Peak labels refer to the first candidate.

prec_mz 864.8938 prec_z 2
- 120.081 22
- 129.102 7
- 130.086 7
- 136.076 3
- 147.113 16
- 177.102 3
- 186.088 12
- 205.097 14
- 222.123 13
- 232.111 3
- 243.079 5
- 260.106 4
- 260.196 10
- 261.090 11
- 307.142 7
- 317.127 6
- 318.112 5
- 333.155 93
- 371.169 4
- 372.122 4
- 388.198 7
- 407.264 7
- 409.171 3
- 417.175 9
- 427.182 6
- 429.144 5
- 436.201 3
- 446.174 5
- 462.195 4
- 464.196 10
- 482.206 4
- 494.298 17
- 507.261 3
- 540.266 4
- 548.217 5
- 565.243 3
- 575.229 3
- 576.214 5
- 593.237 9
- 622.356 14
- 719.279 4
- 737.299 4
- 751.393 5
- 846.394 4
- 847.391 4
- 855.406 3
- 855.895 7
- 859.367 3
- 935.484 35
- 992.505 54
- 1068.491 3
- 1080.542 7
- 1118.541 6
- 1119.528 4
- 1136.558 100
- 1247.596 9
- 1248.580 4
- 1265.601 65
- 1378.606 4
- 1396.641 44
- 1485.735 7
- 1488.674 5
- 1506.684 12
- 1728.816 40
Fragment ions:
- 120.08: immonium F
- 129.10: y1-H2O
- 130.09: y1-NH3
- 147.11: y1
- 177.10: a2
- 186.09: GQ internal
- 205.10: b2
- 232.11: QM-CO internal
- 243.08: ME-H2O internal
- 260.11: QM internal
- 260.20: y2
- 261.09: ME internal
- 317.13: GQM internal
- 318.11: MEG internal
- 333.16: b3
- 407.26: y3
- 436.20: a4
- 446.17: GQME internal
- 464.20: b4
- 494.30: y4
- 565.24: a5
- 575.23: b5-H2O
- 576.21: b5-NH3
- 593.24: b5
- 622.36: y5
- 719.28: b7-H2O
- 737.30: b7
- 751.39: y6
- 855.90: prec-H2O²⁺
- 935.48: y8
- 992.51: y9
- 1118.54: y11-H2O
- 1119.53: y11-NH3
- 1136.56: y11
- 1247.60: y12-H2O
- 1248.58: y12-NH3
- 1265.60: y12
- 1396.64: y13
- 1506.68: y14-H2O
Putative IDs:
1. FGQMEGSGPSEQSFIK	0.99
Modified residues: none
Monoisotopic mass: 1727.7825 Da
Mass error: -5.5 ppm
Share of listed intensity explained: 80%
Bonds covered: 12 of 15
Neutral mass: 1727.773 Da
Residues whose order the peaks leave open: F1-G2, G6-S7, P9-S10

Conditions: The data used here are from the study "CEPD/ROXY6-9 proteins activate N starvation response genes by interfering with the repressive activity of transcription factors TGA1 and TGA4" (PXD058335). Organism: Arabidopsis thaliana. Recorded for this sample: strain: Col-0; material: root; treatment: biotin 150 µM, 1 h; extract: streptavidin pull-down of biotinylated proteins. Digestion protease: trypsin. Instrument = Q Exactive HF. The peak lists were processed by MaxQuant, which moves fragments of known charge to their 1+ m/z.